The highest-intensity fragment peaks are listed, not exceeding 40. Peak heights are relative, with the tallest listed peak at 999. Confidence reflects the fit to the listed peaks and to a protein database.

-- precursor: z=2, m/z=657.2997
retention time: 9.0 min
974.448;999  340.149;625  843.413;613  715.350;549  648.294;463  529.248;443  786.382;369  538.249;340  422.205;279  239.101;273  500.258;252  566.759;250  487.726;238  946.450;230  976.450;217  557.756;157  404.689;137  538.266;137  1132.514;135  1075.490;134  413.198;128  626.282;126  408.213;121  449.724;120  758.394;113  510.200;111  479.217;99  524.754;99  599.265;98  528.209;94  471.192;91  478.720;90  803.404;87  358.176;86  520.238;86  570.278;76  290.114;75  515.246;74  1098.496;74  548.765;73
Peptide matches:
#1 TNRGASQAGMTGY, 99%
Formula: C52H84N18O20S
Theoretical neutral mass: 1312.5830 Da
Error: +1.4 ppm
Share of listed intensity explained: 75%
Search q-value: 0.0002
Protein: Transgelin-2 (Tagln2, Q9WVA4)
Residues: 180-192
Organism: Mus musculus
Observed mass: 1312.585 Da
Peak identities: 239.101 y2; 290.114 GMT internal; 340.149 y3; 358.176 b7++; 413.198 b9-H2O++; 422.205 b9++; 471.192 y4; 478.720 b10-H2O++; 479.217 b10-NH3++; 487.726 b10++; 500.258 b5; 510.200 y5-H2O; 528.209 y5; 529.248 b11-H2O++; 538.249 b11++; 557.756 b12-H2O++; 566.759 b12++; 648.294 prec-H2O++; 715.350 b7; 786.382 b8; 946.450 a10; 974.448 b10; 1075.490 b11; 1098.496 y11; 1132.514 b12

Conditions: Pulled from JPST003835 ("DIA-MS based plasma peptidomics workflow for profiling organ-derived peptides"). In terms of species, the sample is from Mus musculus. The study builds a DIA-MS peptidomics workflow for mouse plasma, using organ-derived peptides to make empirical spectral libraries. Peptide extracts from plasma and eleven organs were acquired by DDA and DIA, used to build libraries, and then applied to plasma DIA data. The sample: material: kidney; extract: endogenous peptide extract. No protease digestion was performed before the peptides were measured. Measured on timsTOF HT.